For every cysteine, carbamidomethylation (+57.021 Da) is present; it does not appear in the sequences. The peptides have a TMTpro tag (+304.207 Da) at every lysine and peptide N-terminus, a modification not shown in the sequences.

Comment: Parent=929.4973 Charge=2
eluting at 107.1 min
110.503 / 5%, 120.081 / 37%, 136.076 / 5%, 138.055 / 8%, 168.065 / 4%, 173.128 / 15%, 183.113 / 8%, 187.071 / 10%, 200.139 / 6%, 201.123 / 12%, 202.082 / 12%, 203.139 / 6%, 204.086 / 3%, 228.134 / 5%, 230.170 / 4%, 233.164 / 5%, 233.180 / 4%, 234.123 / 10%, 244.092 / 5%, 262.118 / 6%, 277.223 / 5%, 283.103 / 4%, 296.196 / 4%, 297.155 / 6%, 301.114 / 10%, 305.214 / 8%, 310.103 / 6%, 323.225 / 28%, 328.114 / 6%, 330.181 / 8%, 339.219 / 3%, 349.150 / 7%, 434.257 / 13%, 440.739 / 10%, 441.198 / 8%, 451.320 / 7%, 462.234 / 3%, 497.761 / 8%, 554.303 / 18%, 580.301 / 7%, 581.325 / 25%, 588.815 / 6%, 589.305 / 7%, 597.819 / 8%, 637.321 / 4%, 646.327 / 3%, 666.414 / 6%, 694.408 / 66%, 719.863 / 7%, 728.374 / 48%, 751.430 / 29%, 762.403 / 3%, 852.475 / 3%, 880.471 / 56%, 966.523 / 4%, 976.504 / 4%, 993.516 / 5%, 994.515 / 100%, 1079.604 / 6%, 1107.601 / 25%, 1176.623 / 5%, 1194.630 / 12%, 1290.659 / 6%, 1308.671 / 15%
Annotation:
203.139 y2
434.257 b1
581.325 b2
694.408 b3
751.430 b4
880.471 b5
994.515 b6
1107.601 b7
1194.630 b8
1308.671 b9
976.504 b6-H2O
1176.623 b8-H2O
1290.659 b9-H2O
666.414 a3
852.475 a5
966.523 a6
1079.604 a7
173.128 IS-CO internal
183.113 IS-H2O internal
187.071 GE internal
200.139 NI-CO internal
201.123 IS internal
202.082 SN internal
228.134 NI internal
234.123 NF-CO internal
244.092 EN internal
262.118 NF internal
283.103 GEN-H2O internal
301.114 GEN internal
349.150 SNF internal
462.234 ISNF internal
120.081 Imm-F
305.214 whole tag
Match: EFLGENISNFLSLA - firm
Chemical formula: C79[13C]7H133N17[15N]2O26; Calculated mass: 1856.9845 Da; Error: -2.4 ppm; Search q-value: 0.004; Protein match: Apolipoprotein L1 (APOL1, O14791); Residues: 256-269; Precursor neutral mass: 1856.980 Da; Specificity: one end was not made by the enzyme; Residues the ladder does not order: F10-S12, L13-A14

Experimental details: The biological source of the sample is Homo sapiens. Proteolysis: trypsin. Acquired on Orbitrap Exploris 480 with HCD.